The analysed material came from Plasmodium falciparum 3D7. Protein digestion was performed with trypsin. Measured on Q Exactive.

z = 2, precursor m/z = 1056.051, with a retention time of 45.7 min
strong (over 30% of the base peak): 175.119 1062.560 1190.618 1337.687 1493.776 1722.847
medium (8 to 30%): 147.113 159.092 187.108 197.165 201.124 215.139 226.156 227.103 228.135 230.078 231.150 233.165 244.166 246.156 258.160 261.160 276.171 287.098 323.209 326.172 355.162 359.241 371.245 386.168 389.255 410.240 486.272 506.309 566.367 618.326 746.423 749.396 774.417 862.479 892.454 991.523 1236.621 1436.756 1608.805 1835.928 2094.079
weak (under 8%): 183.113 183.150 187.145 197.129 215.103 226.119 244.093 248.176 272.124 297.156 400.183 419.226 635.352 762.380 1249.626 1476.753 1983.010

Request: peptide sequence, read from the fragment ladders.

For the precursor at m/z 1056.051 in charge state 2+, the neutral mass is 2110.087 Da.

The y series is read from the C-terminus and starts from water plus a proton (19.018):
y1 175.119: +156.101 = R
y2 246.156: +71.037 = A
y3 359.241: +113.085 = L/I
y4 506.309: +147.068 = F
y5 635.352: +129.043 = E
y6 749.396: +114.044 = N
y7 862.479: +113.083 = L/I
y8 991.523: +129.044 = E
y9 1062.560: +71.037 = A
y10 1190.618: +128.058 = Q
y11 1337.687: +147.069 = F
y12 1436.756: +99.069 = V
y13 1493.776: +57.020 = G
y14 1608.805: +115.029 = D
y15 1722.847: +114.042 = N
y16 1835.928: +113.081 = L/I
y17 1983.010: +147.082 = F
MH+ exceeds the last y ion by 128.08, corresponding to K

Stepping through the b ions from the N-terminus, beginning from a proton (1.007):
b2 276.171: +275.164 = perhaps F + K (order unknown)
b3 389.255: +113.084 = L/I
b5 618.326: +229.071 = perhaps D + N (order unknown)
b? 774.417: +156.091 = perhaps R, or G + V (order unknown)
b? 1249.626: +475.209 = an unresolved gap
b? 1476.753: +227.127 = perhaps A + R, or L/I + N, or Q + V (order unknown)

The matched peptide is KFINDGVFQAELNEFLAR, calculated mass 2110.085 Da. These steps cannot tell L from I.

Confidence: 99%
Matched peaks: 175.119 is y1, 228.135 is internal IN, 230.078 is internal ND, 233.165 is internal FI-CO, 244.093 is internal NE, 246.156 is y2, 248.176 is a2, 258.160 is b2-H2O, 261.160 is internal FI, 272.124 is internal DGV, 276.171 is b2, 287.098 is internal NDG, 359.241 is y3, 371.245 is b3-H2O, 386.168 is internal NDGV, 389.255 is b3, 400.183 is internal INDG, 486.272 is b4-NH3, 506.309 is y4, 618.326 is b5, 635.352 is y5, 746.423 is a7, 749.396 is y6, 774.417 is b7, 862.479 is y7, 991.523 is y8, 1062.560 is y9, 1190.618 is y10, 1249.626 is b11, 1337.687 is y11, 1436.756 is y12, 1476.753 is b13, 1493.776 is y13, 1608.805 is y14, 1722.847 is y15, 1835.928 is y16, 1983.010 is y17